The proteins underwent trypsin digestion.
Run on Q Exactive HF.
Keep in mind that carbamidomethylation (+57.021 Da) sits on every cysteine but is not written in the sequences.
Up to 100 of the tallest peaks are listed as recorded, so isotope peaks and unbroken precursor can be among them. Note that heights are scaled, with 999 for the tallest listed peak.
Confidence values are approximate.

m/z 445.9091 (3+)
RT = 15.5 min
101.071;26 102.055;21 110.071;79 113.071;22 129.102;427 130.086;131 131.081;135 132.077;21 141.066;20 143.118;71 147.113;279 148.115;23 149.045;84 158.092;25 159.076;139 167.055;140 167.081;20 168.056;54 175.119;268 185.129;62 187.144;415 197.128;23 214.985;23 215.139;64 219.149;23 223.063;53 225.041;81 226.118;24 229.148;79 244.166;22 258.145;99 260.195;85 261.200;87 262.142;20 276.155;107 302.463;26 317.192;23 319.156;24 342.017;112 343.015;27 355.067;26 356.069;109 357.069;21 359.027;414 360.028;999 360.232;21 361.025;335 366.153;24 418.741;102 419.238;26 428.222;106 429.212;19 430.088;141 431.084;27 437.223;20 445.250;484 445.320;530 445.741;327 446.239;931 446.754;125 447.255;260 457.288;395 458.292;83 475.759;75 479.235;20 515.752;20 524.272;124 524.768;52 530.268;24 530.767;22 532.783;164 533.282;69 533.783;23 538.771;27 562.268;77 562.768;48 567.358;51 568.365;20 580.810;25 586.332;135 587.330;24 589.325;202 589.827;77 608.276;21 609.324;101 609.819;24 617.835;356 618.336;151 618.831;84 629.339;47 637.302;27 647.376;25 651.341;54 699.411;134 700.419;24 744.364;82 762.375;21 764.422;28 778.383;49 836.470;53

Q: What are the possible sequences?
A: TGLNNHLEPGKR
Assignment confidence: secure, 99%
Runners-up: nothing close

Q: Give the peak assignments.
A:
imm(E): 102.055
imm(H): 110.071
a2: 131.081
b2-H2O: 141.066
y1-NH3: 158.092
b2: 159.076
y1: 175.119
y4^2: 229.148
a3: 244.166
b6^2: 319.156
y3: 360.232
int(NNH): 366.153
y7^2: 418.741
y7^2 iso1: 419.238
y4: 457.288
y4 iso1: 458.292
y8^2: 475.759
int(LNNH): 479.235
y9-NH3^2: 524.272
y9^2: 532.783
y9^2 iso1: 533.282
y9^2 iso2: 533.783
y10-NH3^2: 580.810
y5: 586.332
y5 iso1: 587.330
y10^2: 589.325
y10^2 iso1: 589.827
y11-NH3^2: 609.324
y11^2: 617.835
y11^2 iso1: 618.336
b6: 637.302
y6: 699.411
y6 iso1: 700.419
y7: 836.470

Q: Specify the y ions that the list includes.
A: y1, y3, y4, y5, y6, y7, y8, y9, y10 and y11.

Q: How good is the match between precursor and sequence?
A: The theoretical m/z is 445.9091, which gives an error of 0.0 ppm.

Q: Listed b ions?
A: b2 and b6.

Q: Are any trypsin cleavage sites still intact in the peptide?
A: Missed cleavage count: 1; located after K11.